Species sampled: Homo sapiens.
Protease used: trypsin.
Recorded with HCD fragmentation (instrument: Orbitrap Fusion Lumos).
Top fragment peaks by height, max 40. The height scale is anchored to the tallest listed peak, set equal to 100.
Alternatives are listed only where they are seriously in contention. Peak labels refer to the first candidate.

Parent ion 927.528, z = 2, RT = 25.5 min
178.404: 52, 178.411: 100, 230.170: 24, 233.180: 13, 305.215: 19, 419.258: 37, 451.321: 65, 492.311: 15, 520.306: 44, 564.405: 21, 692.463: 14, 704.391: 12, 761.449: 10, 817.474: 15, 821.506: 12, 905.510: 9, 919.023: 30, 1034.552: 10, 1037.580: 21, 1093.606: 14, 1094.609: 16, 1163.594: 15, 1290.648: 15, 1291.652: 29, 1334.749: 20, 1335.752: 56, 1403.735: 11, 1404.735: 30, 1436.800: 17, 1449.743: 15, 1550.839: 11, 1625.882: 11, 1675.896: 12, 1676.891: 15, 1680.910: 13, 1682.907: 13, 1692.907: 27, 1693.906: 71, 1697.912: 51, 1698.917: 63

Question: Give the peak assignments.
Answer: 451.321 y1, 520.306 b2, 419.258 b1, 919.023 parent-NH3++, 1037.580 y6, 564.405 y2, 1334.749 y9, 305.215 whole tag, 817.474 b5, 1290.648 b9, 492.311 a2, 692.463 y3, 704.391 b4, 821.506 y4, 1403.735 b10

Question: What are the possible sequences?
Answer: (+304.21)-NTPSISEEQIK(+304.21), 0.99

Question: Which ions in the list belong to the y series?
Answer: y1, y2, y3, y4, y6 and y9.

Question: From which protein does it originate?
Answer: Phosphorylated adapter RNA export protein (PHAX, Q9H814), residues 295 to 305.